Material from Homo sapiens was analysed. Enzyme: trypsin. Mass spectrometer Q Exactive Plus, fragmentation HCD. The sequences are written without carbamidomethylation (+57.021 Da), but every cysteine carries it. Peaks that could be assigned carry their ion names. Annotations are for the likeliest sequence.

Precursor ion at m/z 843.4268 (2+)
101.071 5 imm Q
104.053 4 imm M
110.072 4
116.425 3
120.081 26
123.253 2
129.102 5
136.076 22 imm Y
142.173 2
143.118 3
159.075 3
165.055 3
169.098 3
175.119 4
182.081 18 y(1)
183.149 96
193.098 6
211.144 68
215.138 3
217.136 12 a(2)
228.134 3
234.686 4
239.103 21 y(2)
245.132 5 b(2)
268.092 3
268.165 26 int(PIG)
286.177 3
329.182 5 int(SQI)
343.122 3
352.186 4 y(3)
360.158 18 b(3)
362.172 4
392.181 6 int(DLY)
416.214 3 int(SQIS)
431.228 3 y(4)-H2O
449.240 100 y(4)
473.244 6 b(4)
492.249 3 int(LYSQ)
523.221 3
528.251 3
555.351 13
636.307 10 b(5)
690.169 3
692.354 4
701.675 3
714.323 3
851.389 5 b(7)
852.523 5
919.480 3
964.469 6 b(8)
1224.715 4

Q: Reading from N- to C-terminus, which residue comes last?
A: That is tyrosine (Y).

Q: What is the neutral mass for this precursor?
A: Evaluating 2 × (m/z − 1.00728) gives 1684.839 Da.

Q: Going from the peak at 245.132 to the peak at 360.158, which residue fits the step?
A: Subtraction gives 115.026, which matches the residue mass of aspartate (D) (115.027).

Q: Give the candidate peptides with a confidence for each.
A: MLDLYSQISSVPIGY
Probability: 0.99
Could also be: nothing close

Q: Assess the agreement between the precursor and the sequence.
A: The computed m/z is 843.4264; the error is therefore +0.5 ppm.